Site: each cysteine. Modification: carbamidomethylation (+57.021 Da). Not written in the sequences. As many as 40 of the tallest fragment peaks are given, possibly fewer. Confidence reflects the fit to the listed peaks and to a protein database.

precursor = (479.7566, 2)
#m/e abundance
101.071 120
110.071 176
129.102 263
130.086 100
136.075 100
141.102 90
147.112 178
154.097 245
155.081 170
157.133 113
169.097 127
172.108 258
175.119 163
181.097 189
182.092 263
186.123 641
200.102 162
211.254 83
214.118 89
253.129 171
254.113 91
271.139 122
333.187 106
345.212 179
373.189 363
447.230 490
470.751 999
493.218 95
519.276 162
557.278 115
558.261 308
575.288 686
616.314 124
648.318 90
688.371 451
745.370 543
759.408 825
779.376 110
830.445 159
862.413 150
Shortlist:
1. QAALQNTGR, 99%
PTMs: none
Molecular formula: C38H67N15O14
Theoretical neutral mass: 957.4992 Da
Matched intensity: 56%
Precursor neutral mass: 957.499 Da
Residues the ladder does not order: T7-G8
Interpreted peaks:
101.071	a1
172.108	a2
175.119	y1
182.092	b2-H2O
200.102	b2
253.129	b3-H2O
254.113	b3-NH3
271.139	b3
333.187	y3
447.230	y4
470.751	precursor-H2O^2+
557.278	y5-H2O
558.261	y5-NH3
575.288	y5
688.371	y6
759.408	y7
830.445	y8

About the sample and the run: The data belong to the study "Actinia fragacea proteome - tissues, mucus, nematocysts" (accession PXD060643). Taxon: Actinia fragacea. Sample details: material: nematocysts; extract: SDT buffer protein extract, trypsin digest. Peptides were produced with trypsin as the protease. Run on Q Exactive HF.